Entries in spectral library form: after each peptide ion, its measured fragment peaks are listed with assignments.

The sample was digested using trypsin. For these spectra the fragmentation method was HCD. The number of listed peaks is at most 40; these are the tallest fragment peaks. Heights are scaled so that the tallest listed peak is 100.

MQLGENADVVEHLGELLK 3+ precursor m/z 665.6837
101.071 14 imm Q
102.055 20 imm E
104.053 100 imm M
110.071 47 imm H
120.081 32
129.102 28 y1-H2O+
130.065 40
130.086 20 y1-NH3+
136.076 29
143.118 11
147.113 30 y1+
149.074 44
159.077 12
159.092 22
169.134 13
175.119 17
183.149 28
185.165 36
197.128 14
200.139 18
201.124 27
211.144 19
213.160 21
227.280 23
232.141 19
243.080 17 b2-NH3+
260.106 62 b2+
260.197 14 y2+
301.114 12 int(GEN)
559.346 16 y5+
672.357 14
672.430 14 y6+
809.486 21 y7+
811.920 17 y15++
868.464 13 y16++
938.533 16 y8+
1037.599 32 y9+
1136.671 14 y10+
1251.698 17 y11+
1322.726 11 y12+
Posterior probability: 0.90